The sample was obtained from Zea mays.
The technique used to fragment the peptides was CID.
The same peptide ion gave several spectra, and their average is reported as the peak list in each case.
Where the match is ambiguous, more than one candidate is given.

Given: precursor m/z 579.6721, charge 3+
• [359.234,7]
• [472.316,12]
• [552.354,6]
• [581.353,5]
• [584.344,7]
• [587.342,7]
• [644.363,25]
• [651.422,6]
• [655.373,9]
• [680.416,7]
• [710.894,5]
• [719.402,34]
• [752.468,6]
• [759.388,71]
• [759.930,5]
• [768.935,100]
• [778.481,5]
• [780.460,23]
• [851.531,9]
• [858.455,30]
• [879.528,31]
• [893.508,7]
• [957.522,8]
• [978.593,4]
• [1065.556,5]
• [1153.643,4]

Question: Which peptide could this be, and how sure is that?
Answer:
1) SIVQRPVVVN[+0.9840]GDILAR - confident, 99%

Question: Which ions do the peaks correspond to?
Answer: 359.234 [y3+]; 472.316 [y4+]; 584.344 [b5+]; 587.342 [y5+]; 644.363 [y6+]; 655.373 [y12++]; 710.894 [y13-NH3++]; 719.402 [y13++]; 752.468 [a7+]; 759.388 [y7+]; 759.930 [y14-H2O++]; 768.935 [y14++]; 780.460 [b7+]; 851.531 [a8+]; 858.455 [y8+]; 879.528 [b8+]; 957.522 [y9+]; 978.593 [b9+]; 1153.643 [y11+]